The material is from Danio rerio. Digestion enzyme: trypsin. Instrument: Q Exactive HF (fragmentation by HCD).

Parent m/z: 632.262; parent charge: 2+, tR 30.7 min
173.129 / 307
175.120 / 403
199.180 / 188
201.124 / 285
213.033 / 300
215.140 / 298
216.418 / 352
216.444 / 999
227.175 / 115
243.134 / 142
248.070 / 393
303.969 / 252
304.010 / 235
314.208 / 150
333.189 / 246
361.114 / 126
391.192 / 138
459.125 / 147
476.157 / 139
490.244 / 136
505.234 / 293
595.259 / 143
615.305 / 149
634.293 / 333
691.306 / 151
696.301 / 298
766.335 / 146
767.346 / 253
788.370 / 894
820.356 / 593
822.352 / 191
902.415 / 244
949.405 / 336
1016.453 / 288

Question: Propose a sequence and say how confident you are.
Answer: SC(cam)NNPWNTDR
ID confidence: 99%

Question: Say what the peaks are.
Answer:
y6	788.370
y1	175.120
b2	248.070
y4	505.234
y8	1016.453
y7	902.415
y5	691.306
b4-NH3	459.125
b4	476.157
y3	391.192

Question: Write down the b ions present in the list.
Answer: b2 and b4.

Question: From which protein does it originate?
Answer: Transporter (slc6a1a, F1QUY7), residues 162 to 171.

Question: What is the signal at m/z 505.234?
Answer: That peak, m/z 505.234, is y4: the last 4 residues (NTDR), charge 1+.

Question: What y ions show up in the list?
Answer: y1, y3, y4, y5, y6, y7 and y8.